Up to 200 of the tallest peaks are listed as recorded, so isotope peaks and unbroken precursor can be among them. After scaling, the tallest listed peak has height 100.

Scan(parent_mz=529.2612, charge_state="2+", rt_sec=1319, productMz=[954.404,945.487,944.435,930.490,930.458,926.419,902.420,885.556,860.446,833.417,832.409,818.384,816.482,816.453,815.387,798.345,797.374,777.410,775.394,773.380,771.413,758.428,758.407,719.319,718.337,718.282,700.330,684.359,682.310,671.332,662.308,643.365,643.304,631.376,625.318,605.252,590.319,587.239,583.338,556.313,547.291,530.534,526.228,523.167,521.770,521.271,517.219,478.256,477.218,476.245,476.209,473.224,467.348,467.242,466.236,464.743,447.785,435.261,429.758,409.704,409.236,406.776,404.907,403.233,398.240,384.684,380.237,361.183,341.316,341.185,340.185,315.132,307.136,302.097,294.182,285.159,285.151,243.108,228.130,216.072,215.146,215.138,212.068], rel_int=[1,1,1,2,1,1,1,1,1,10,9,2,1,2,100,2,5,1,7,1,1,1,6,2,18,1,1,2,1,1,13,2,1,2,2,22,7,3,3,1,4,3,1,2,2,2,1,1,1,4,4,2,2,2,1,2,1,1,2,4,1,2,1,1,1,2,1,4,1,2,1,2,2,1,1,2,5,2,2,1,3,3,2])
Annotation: 215.138 = a2 | 302.097 = int. EDG | 340.185 = b3 | 361.183 = y3 | 435.261 = b4-H2O | 476.209 = y4 | 477.218 = y4 isotope | 587.239 = y5-H2O | 605.252 = y5 | 700.330 = y6-H2O | 718.337 = y6 | 797.374 = y7-H2O | 815.387 = y7 | 926.419 = y8-H2O | 944.435 = y8
Possible peptides:
1. LEPLEDGER (very high)
Modifications: none
Molecular formula: C44H72N12O18
Monoisotopic mass: 1056.5088 Da
Explained intensity: 52%
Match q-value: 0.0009
Protein: 3-hydroxyacyl CoA dehydrogenase (CCNA_00123, A0A0H3C4J0)
Precursor neutral mass: 1056.508 Da
Peptide ends: one end was not made by the enzyme

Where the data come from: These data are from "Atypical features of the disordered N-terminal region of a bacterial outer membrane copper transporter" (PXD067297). Taxon: Caulobacter vibrioides NA1000. Sample conditions: strain: NA1000; medium: PYE. The protein sample was treated with trypsin for digestion. Spectra were acquired on timsTOF Pro.